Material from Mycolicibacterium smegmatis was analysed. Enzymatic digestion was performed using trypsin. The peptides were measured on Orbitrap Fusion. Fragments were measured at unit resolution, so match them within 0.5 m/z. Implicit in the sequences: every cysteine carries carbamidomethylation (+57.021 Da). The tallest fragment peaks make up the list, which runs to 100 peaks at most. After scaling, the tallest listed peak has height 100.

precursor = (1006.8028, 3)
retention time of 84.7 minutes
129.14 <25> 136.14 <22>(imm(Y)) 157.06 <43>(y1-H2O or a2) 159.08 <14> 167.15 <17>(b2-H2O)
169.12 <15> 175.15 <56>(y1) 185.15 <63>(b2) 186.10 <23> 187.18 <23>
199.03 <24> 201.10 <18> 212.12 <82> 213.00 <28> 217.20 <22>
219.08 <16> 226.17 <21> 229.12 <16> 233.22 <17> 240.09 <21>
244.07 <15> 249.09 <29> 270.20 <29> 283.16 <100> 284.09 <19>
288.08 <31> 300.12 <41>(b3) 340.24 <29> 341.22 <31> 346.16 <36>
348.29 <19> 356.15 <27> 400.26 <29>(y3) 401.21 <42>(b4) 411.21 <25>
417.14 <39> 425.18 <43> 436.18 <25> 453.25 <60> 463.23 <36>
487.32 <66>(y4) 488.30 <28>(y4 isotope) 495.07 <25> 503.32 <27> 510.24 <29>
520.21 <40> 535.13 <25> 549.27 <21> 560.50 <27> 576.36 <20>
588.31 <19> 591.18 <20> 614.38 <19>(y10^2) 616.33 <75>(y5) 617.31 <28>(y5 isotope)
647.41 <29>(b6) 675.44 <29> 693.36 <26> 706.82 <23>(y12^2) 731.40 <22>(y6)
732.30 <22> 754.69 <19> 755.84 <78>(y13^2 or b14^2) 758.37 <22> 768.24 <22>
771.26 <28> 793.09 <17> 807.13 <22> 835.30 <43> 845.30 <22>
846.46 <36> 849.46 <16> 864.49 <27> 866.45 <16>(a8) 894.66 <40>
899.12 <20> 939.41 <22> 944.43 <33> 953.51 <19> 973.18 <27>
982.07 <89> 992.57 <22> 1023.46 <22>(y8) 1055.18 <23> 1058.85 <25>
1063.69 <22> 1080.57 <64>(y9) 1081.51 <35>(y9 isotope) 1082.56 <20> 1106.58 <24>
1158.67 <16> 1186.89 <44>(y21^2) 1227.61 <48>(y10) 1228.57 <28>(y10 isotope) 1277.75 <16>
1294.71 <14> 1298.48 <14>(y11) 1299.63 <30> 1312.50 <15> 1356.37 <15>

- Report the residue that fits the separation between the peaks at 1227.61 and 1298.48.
  Gap 70.87: alanine (A), residue mass 71.04.

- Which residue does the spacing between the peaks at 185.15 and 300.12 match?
  That is a gap of 114.97, so it matches aspartate (D) (residue mass 115.03).

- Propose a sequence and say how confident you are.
  IADTFVSCYPNAGLPNAFGEYDESPKR
How sure: very high

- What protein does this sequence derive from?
  Methionine synthase (metH, A0QZX6), residues 275 to 301.